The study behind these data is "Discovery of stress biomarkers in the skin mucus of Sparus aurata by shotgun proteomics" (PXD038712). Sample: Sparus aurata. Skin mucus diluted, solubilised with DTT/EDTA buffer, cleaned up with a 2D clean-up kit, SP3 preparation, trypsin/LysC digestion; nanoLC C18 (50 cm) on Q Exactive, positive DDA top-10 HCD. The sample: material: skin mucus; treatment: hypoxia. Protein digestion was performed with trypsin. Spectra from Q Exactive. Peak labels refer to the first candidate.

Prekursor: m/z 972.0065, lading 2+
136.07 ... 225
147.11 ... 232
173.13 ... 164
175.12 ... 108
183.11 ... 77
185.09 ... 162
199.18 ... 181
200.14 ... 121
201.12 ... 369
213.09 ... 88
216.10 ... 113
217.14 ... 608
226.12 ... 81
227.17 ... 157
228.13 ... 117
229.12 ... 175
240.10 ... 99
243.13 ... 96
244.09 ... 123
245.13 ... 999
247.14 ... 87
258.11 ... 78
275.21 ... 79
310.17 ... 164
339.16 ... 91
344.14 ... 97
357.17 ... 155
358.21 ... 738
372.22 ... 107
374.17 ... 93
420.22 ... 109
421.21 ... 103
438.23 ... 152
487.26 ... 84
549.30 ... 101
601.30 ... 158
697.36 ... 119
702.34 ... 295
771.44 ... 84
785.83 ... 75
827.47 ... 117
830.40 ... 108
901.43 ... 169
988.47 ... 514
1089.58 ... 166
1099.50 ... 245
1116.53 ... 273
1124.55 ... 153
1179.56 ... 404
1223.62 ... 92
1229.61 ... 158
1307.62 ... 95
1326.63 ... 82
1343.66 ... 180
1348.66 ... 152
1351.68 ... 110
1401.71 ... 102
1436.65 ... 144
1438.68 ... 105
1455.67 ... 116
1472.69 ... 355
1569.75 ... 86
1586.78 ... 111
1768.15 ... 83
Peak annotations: [(147.11, "y(1) +K"), (310.17, "y(2) +Y"), (438.23, "y(3) +Q"), (601.30, "y(4) +Y"), (702.34, "y(5) +T"), (830.40, "y(6) +Q"), (901.43, "y(7) +A"), (988.47, "y(8) +S"), (1116.53, "y(9) +Q"), (1229.61, "y(10) +L"), (1343.66, "y(11) +N"), (1472.69, "y(12) +E"), (245.13, "b(2) +ML"), (358.21, "b(3) +L"), (827.47, "b(7)"), (420.22, "y(3)-H2O"), (421.21, "y(3)-NH3"), (1099.50, "y(9)-NH3"), (1326.63, "y(11)-NH3"), (1455.67, "y(12)-NH3"), (697.36, "b(6)-NH3"), (217.14, "a(2)"), (199.18, "LL-CO internal"), (216.10, "QS internal"), (227.17, "LL internal"), (243.13, "IE internal"), (244.09, "EN internal"), (339.16, "IEN-H2O internal"), (357.17, "IEN internal"), (136.07, "Y immonium")]
Best match: MLLIENLQSAQTYQYK
Match confidence: 90%
Molecular formula: C87H139N21O27S
Error: +5.9 ppm
Intensity explained: 63%
Cleavages seen: 14 of 15
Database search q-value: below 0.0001
Protein's organism: Sparus aurata
Precursor neutral mass: 1941.998 Da
Stretches of unproven order: M1-L2
Probable co-eluting peptide: QVFMSQVTTETEFLQR [z=2] - y(1) 175.12, b(2) 228.13, y(9) 1124.55, y(10) 1223.62, y(11) 1351.68, y(13) 1569.75